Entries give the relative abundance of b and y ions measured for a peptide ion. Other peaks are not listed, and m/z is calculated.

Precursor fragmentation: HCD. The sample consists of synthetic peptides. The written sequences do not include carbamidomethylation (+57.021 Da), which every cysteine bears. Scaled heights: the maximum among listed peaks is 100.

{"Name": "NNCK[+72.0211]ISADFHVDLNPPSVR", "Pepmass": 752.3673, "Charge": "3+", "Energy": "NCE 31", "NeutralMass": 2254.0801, "mz": [175.119, 229.093, 458.272, 555.325, 567.307, 589.240, 640.841, 669.368, 679.812, 698.354, 777.389, 782.452, 789.356, 833.931, 850.888, 860.393, 897.479, 933.989, 996.547, 1133.606, 1395.702], "rel_int": [95, 87, 11, 100, 17, 4, 43, 20, 11, 8, 81, 23, 6, 40, 4, 2, 58, 20, 47, 14, 10], "ann": ["y1", "b2", "y4", "y5", "y10++", "b4", "y11++", "y6", "b11++", "y12++", "y14++", "y7", "b6", "y15++", "b14++", "b7", "y8", "y16++", "y9", "y10", "y12"]}

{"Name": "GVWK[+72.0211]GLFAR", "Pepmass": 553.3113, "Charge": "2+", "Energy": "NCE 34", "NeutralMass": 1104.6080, "mz": [157.097, 175.119, 246.156, 343.176, 382.227, 393.224, 475.266, 506.309, 543.293, 563.330, 763.446, 949.525], "rel_int": [8, 19, 7, 3, 1, 11, 6, 6, 2, 100, 56, 41], "ann": ["b2", "y1", "y2", "b3", "y6++", "y3", "y7++", "y4", "b4", "y5", "y6", "y7"]}

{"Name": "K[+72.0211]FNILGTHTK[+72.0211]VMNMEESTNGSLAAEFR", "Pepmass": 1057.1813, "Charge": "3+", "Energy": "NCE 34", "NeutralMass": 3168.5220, "mz": [175.119, 322.187, 348.192, 451.230, 462.235, 522.267, 575.319, 593.304, 642.851, 688.403, 692.385, 706.388, 793.420, 814.927, 850.442, 880.447, 944.968, 964.485, 983.531, 1065.532, 1084.579, 1152.564, 1162.536, 1241.570, 1281.607, 1284.695, 1383.763, 1410.650, 1411.676, 1514.804, 1541.690, 1628.846, 1655.733, 1786.773, 1885.842], "rel_int": [34, 67, 53, 19, 81, 38, 42, 53, 13, 10, 20, 30, 30, 8, 93, 6, 3, 80, 8, 63, 19, 100, 4, 4, 76, 24, 30, 50, 35, 15, 22, 9, 21, 13, 7], "ann": ["y1", "y2", "b2", "y3", "b3", "y4", "b4", "y5", "b10++", "b5", "b11++", "y6", "y7", "b13++", "y8", "b14++", "b15++", "y9", "b8", "y10", "b9", "y11", "y20++", "y22++", "y12", "b10", "b11", "y13", "y25++", "b12", "y14", "b13", "y15", "y16", "y17"]}

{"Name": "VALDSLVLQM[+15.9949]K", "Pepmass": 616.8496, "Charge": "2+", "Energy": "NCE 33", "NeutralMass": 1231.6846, "mz": [147.113, 171.113, 284.197, 294.148, 422.207, 535.291, 634.359, 747.443, 834.475, 949.502, 1062.586], "rel_int": [64, 100, 18, 18, 11, 36, 46, 11, 55, 93, 21], "ann": ["y1", "b2", "b3", "y2", "y3", "y4", "y5", "y6", "y7", "y8", "y9"]}

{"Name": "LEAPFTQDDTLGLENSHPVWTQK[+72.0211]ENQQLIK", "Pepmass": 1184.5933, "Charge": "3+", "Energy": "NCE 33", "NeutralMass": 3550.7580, "mz": [147.113, 243.134, 260.197, 314.171, 373.281, 411.224, 501.340, 629.398, 743.441, 872.484, 902.425, 910.986, 1011.524, 1072.600, 1076.045, 1118.500, 1132.587, 1161.098, 1200.658, 1268.164, 1301.706, 1325.677, 1383.191, 1447.220, 1487.785, 1497.744, 1586.854, 1683.906], "rel_int": [25, 100, 22, 24, 25, 9, 17, 8, 26, 20, 6, 6, 10, 22, 9, 8, 8, 42, 15, 22, 33, 25, 31, 11, 32, 35, 7, 78], "ann": ["y1", "b2", "y2", "b3", "y3", "b4", "y4", "y5", "y6", "y7", "b8", "y14++", "y16++", "y8", "y17++", "b10", "y18++", "y19++", "y9", "y21++", "y10", "y22++", "y23++", "y24++", "y11", "y25++", "y12", "y13"]}

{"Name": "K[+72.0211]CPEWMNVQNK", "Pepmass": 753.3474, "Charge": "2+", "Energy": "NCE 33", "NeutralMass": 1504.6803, "mz": [147.113, 261.156, 389.214, 488.283, 602.326, 733.366], "rel_int": [35, 100, 42, 39, 65, 13], "ann": ["y1", "y2", "y3", "y4", "y5", "y6"]}

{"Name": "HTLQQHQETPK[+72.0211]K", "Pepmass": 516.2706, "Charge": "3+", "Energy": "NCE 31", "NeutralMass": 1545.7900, "mz": [147.113, 239.114, 240.632, 347.229, 352.198, 373.191, 401.719, 437.220, 444.282, 470.248, 480.257, 501.741, 545.329, 552.265, 598.307, 600.791, 608.315, 654.849, 674.372, 700.849, 705.373, 745.374, 802.430, 939.489, 1002.475, 1067.548, 1103.523, 1195.607], "rel_int": [56, 54, 2, 13, 8, 24, 7, 20, 100, 30, 23, 14, 34, 24, 6, 18, 44, 17, 34, 14, 34, 16, 38, 16, 1, 6, 7, 3], "ann": ["y1", "b2", "b4++", "y2", "b3", "b6++", "y6++", "b7++", "y3", "y7++", "b4", "b8++", "y4", "b9++", "y9++", "b10++", "b5", "y10++", "y5", "b11++", "y11++", "b6", "y6", "y7", "b8", "y8", "b9", "y9"]}

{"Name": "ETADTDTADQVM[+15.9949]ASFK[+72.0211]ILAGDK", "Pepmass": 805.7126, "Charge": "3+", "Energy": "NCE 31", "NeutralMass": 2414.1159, "mz": [147.113, 231.098, 262.140, 302.135, 319.161, 390.198, 503.282, 518.209, 525.795, 616.366, 633.236, 634.831, 684.366, 734.284, 805.908, 816.483, 920.348, 963.551, 1048.406, 1050.583, 1121.620, 1268.656, 1495.782], "rel_int": [56, 23, 9, 9, 23, 34, 53, 3, 2, 10, 2, 15, 5, 15, 100, 9, 6, 8, 4, 24, 19, 14, 9], "ann": ["y1", "b2", "y2", "b3", "y3", "y4", "y5", "b5", "y9++", "y6", "b6", "y11++", "y12++", "b7", "y14++", "y7", "b9", "y8", "b10", "y9", "y10", "y11", "y13"]}